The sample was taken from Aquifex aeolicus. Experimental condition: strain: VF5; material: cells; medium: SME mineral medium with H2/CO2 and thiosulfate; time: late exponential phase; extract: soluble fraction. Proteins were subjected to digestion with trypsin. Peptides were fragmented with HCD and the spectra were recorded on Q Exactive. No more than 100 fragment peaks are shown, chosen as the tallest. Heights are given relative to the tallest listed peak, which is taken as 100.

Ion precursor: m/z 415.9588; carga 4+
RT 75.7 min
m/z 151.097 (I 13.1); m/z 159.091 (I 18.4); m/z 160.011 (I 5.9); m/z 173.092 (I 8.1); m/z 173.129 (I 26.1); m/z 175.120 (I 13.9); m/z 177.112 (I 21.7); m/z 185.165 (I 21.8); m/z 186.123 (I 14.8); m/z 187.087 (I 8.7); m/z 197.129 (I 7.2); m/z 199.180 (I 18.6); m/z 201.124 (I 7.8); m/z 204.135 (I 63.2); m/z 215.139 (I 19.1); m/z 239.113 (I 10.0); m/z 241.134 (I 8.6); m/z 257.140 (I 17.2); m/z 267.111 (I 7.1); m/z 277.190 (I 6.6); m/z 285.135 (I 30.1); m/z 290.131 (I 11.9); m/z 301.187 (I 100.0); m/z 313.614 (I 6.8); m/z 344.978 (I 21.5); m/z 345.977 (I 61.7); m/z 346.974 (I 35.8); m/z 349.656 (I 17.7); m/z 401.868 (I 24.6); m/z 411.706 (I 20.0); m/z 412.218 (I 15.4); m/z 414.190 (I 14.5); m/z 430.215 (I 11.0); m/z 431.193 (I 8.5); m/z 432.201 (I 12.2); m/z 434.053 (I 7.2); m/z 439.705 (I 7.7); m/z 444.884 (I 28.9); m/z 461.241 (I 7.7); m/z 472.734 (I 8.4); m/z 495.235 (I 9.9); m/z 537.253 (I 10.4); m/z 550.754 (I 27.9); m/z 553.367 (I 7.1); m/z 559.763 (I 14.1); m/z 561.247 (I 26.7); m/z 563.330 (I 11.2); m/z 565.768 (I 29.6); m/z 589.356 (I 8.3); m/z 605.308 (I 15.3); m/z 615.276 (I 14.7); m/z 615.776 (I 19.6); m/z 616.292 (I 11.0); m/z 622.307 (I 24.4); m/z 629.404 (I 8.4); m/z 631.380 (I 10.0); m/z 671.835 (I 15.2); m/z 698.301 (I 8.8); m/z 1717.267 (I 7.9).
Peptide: HFFEHYKELEPGK (near certain, 99%)
Molecular formula: C79H109N19O21; Error: +0.9 ppm; Backbone bonds with an ion: 10 of 12; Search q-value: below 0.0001; Source protein: Inorganic pyrophosphatase (ppa, O67501); Organism: Aquifex aeolicus; Precursor neutral mass: 1659.806 Da
Peak assignments: y(3)++ at 151.097 | y(2)-H2O at 186.123 | y(2) at 204.135 | a(2) at 257.140 | b(2) at 285.135 | y(3) at 301.187 | b(5)++ at 349.656 | p-NH3++++ at 411.706 | y(4)-H2O at 412.218 | b(3)-H2O at 414.190 | b(6)++ at 431.193 | b(3) at 432.201 | b(7)++ at 495.235 | b(8)-H2O++ at 550.754 | b(8)++ at 559.763 | b(4) at 561.247 | b(9)++ at 616.292 | b(5) at 698.301